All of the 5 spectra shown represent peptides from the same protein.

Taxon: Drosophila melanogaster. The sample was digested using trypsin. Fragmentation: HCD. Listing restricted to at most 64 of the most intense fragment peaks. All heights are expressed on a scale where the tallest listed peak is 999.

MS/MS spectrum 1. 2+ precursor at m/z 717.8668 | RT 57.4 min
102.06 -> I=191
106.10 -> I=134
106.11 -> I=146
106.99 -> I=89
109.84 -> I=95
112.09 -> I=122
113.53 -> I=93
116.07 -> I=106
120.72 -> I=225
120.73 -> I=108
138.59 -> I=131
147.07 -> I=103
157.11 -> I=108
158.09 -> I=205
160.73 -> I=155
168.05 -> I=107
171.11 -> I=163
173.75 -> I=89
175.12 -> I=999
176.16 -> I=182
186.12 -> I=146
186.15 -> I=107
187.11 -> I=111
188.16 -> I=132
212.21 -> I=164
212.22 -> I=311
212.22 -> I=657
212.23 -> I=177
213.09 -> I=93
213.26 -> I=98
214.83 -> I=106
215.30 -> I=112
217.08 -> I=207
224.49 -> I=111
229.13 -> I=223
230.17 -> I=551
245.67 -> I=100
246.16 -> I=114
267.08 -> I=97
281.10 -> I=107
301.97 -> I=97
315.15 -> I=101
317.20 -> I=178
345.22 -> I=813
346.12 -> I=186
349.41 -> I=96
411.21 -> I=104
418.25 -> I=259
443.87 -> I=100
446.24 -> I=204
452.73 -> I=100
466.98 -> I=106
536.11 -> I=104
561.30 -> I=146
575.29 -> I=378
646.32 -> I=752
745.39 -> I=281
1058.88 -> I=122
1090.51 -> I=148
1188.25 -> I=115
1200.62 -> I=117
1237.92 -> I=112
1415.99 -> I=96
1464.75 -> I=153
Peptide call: [+229.1629]-SQ[+0.9840]EAVETDVAR
Confidence: 0.99
Could also be: none
Peaks accounted for: y1 +R (175.12) | y2 +A (246.16) | y3 +V (345.22) | y5 +TD (561.30) | b1 +[+229.1629]-S (317.20) | b2 +Q[+0.9840] (446.24) | b3 +E (575.29) | b4 +A (646.32) | b5 +V (745.39) | b8 +ETD (1090.51) | y1-H2O (157.11) | y1-NH3 (158.09) | y2-NH3 (229.13) | a2 (418.25) | internal ETD (346.12) | imm E (102.06) | imm R-NH3 (112.09) | whole tag (230.17)

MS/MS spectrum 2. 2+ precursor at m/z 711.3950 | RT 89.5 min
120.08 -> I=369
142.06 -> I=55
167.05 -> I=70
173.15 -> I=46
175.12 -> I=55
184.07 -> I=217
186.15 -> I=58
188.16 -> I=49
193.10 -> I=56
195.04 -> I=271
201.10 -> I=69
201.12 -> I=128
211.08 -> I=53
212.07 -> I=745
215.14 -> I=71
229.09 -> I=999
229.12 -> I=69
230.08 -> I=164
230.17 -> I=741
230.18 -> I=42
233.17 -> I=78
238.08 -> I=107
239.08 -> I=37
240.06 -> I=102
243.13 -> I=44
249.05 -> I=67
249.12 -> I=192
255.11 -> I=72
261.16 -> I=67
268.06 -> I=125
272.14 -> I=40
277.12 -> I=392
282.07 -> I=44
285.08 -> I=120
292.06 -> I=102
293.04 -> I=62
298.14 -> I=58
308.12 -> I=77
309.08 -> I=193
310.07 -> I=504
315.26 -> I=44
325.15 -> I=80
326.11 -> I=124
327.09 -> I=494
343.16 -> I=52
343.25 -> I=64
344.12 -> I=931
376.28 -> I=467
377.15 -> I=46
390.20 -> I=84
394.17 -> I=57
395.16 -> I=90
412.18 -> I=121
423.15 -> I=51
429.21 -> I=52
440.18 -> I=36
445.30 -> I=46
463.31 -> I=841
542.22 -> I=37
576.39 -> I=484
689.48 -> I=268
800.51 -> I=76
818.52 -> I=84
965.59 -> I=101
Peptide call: NNDIFELLSK[+229.1629]
Confidence: 0.99
Could also be: none
Peaks accounted for: y1 +K[+229.1629] (376.28) | y2 +S (463.31) | y3 +L (576.39) | y4 +L (689.48) | y5 +E (818.52) | y6 +F (965.59) | b2 +NN (229.09) | b3 +D (344.12) | y2-H2O (445.30) | y5-H2O (800.51) | b2-H2O (211.08) | b2-NH3 (212.07) | b3-H2O (326.11) | b3-NH3 (327.09) | b4-NH3 (440.18) | a2 (201.10) | internal LS (201.12) | internal EL-CO (215.14) | internal DI (229.12) | internal ND (230.08) | internal IF-CO (233.17) | internal EL (243.13) | internal FE-CO (249.12) | internal IF (261.16) | internal FE (277.12) | internal NDI (343.16) | internal IFE (390.20) | imm F (120.08) | whole tag (230.17)

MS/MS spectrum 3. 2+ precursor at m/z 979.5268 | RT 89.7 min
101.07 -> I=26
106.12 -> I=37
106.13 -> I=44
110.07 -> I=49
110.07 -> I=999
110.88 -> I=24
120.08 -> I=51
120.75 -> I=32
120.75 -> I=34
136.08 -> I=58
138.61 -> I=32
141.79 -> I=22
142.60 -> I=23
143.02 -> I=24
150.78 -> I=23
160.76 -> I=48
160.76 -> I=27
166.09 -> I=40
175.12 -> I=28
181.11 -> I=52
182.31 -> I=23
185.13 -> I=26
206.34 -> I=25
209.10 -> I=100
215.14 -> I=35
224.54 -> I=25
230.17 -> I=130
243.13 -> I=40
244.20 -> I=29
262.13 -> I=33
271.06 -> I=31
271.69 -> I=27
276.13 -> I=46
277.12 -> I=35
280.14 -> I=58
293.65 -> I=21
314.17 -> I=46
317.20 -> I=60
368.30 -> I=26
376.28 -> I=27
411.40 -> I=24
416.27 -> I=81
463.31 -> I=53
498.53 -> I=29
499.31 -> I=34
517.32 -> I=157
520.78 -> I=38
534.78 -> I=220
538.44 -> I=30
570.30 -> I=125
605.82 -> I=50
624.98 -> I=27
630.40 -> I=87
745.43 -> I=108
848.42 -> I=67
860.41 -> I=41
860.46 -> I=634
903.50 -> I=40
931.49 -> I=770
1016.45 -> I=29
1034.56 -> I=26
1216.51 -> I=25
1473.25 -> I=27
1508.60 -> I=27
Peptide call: [+229.1629]-SVTIDDAHAAIELVQF
Confidence: 0.99
Could also be: none
Peaks accounted for: y1 +F (166.09) | b1 +[+229.1629]-S (317.20) | b2 +V (416.27) | b3 +T (517.32) | b4 +I (630.40) | b5 +D (745.43) | b6 +D (860.46) | b7 +A (931.49) | b8++ +H (534.78) | b9++ +A (570.30) | b10++ +A (605.82) | y2-H2O (276.13) | y2-NH3 (277.12) | b3-H2O (499.31) | a7 (903.50) | internal AH-CO (181.11) | internal AI (185.13) | internal AH (209.10) | internal TI (215.14) | internal IE (243.13) | internal AHA (280.14) | internal AIE (314.17) | imm Q (101.07) | imm H (110.07) | imm F (120.08) | whole tag (230.17)

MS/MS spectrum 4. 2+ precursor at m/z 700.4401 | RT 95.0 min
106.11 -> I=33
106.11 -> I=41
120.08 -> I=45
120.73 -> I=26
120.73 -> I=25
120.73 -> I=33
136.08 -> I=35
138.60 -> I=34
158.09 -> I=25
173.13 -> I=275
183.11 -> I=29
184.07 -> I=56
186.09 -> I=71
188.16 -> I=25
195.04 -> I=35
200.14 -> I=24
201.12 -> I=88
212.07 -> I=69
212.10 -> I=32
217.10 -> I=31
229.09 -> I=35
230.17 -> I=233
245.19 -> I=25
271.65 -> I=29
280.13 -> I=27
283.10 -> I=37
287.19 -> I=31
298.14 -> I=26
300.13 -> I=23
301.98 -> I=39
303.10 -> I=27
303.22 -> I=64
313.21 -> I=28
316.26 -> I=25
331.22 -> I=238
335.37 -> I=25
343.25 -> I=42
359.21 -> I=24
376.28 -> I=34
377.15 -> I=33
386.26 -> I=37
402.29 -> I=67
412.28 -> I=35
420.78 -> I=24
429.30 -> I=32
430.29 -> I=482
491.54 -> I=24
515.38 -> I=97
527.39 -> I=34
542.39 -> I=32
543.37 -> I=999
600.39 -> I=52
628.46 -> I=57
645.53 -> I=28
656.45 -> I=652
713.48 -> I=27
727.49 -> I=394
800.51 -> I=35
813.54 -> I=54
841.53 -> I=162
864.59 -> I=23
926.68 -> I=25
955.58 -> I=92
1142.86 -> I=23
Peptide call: [+229.1629]-TVLLANNISLL
Confidence: 0.99
Could also be: none
Peaks accounted for: y2 +LL (245.19) | b1 +[+229.1629]-T (331.22) | b2 +V (430.29) | b3 +L (543.37) | b4 +L (656.45) | b5 +A (727.49) | b6 +N (841.53) | b7 +N (955.58) | b2-H2O (412.28) | a1 (303.22) | a2 (402.29) | a3 (515.38) | a4 (628.46) | a6 (813.54) | internal AN-CO (158.09) | internal IS-CO (173.13) | internal IS-H2O (183.11) | internal AN (186.09) | internal IS (201.12) | internal NN (229.09) | internal ANN (300.13) | whole tag (230.17)

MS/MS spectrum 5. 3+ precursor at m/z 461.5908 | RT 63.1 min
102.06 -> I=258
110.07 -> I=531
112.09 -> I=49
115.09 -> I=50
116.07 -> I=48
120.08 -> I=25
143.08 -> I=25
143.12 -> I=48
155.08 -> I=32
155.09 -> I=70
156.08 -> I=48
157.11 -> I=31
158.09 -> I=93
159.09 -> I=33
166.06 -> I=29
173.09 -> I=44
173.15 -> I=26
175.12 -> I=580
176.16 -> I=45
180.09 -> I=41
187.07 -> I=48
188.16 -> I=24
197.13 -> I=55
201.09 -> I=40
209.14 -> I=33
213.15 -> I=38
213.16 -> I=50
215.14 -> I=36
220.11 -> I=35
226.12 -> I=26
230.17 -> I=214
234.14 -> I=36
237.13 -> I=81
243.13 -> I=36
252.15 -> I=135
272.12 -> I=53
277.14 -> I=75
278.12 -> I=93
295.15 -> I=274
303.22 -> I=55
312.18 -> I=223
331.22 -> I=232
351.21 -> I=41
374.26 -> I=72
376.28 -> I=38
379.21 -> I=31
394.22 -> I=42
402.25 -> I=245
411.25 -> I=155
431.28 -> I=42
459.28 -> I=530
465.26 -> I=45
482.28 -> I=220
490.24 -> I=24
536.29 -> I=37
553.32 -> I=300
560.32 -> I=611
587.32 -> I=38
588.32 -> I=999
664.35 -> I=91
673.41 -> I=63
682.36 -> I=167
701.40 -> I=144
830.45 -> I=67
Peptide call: [+229.1629]-TAGEIEAAVHR
Confidence: 0.99
Could also be: none
Peaks accounted for: y1 +R (175.12) | y2 +H (312.18) | y3 +V (411.25) | y4 +A (482.28) | y5 +A (553.32) | y6 +E (682.36) | b1 +[+229.1629]-T (331.22) | b2 +A (402.25) | b3 +G (459.28) | b4 +E (588.32) | b5 +I (701.40) | b6 +E (830.45) | y1-H2O (157.11) | y1-NH3 (158.09) | y2-NH3 (295.15) | y3-NH3 (394.22) | y4-NH3 (465.26) | y5-NH3 (536.29) | y6-H2O (664.35) | a1 (303.22) | a2 (374.26) | a3 (431.28) | a4 (560.32) | a5 (673.41) | internal AA-CO (115.09) | internal AA (143.08) | internal EA-CO (173.09) | internal GE (187.07) | internal EA (201.09) | internal VH-CO (209.14) | internal EI-CO (215.14) | internal VH (237.13) | internal EI (243.13) | internal EAA (272.12) | internal AAVH (379.21) | imm E (102.06) | imm H (110.07) | imm R-NH3 (112.09) | whole tag (230.17)

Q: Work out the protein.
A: DNA replication licensing factor Mcm3 (Mcm3, Q9XYU1).

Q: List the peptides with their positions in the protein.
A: TVLLANNISLL (255-265), NNDIFELLSK (287-296), SQEAVETDVAR (593-603), SVTIDDAHAAIELVQF (630-645), TAGEIEAAVHR (792-802).

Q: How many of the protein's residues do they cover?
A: Residues covered: 59; residues in the protein: 819; coverage: 7%.